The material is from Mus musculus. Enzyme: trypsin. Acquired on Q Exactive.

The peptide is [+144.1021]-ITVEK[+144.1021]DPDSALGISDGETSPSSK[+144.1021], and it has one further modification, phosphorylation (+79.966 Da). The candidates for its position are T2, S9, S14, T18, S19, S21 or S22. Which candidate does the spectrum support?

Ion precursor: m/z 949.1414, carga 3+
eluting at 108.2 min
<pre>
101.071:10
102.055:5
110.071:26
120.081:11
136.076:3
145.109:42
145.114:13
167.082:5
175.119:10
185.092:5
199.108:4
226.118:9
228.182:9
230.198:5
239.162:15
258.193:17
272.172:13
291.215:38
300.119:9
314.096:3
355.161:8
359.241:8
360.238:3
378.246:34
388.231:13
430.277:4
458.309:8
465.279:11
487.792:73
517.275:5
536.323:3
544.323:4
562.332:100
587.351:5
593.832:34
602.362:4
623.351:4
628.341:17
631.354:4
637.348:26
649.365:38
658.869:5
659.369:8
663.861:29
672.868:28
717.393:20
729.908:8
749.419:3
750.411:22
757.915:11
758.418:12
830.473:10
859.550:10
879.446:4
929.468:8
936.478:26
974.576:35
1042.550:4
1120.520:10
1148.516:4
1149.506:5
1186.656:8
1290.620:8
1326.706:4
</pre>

The site is S14, that is, [+144.1021]-ITVEK[+144.1021]DPDSALGIS[+79.9663]DGETSPSSK[+144.1021]. Localization to S14 is in line with y6 at 750.411, y7 at 879.446 and y8 at 936.478; localization to T18 is not. Ion evidence (b9(2+) at 637.348, b10(2+) at 672.868 and b12(2+) at 757.915) fits S14, not S9. When tested against y5 at 649.365, y6 at 750.411 and y8 at 936.478, the placement at S14 holds and the placement at S19 does not.

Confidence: confident, 99%
Fragment assignments:
- y1, 291.215
- y2, 378.246
- y3, 465.279
- y4, 562.332
- y5, 649.365
- y6, 750.411
- y7, 879.446
- y8, 936.478
- b1, 258.193
- b2, 359.241
- b3, 458.309
- b4, 587.351
- b5, 859.550
- b5(2+), 430.277
- b6, 974.576
- b6(2+), 487.792
- b7(2+), 536.323
- b8, 1186.656
- b8(2+), 593.832
- b9(2+), 637.348
- b10(2+), 672.868
- b12(2+), 757.915
- y2-18, 360.238
- y4-18, 544.323
- y5-18, 631.354
- y10-98, 1120.520
- y12-98, 1290.620
- b9-18(2+), 628.341
- b10-18, 1326.706
- b10-18(2+), 663.861
- a1, 230.198
- internal SP-18, 167.082
- internal SP, 185.092
- internal PDS, 300.119
- internal K[+144.1021]D, 388.231
- internal EK[+144.1021]D, 517.275
- internal TVEK[+144.1021], 602.362
- Imm-E, 102.055
- intact tag, 145.109
- b12(2+)+i, 758.418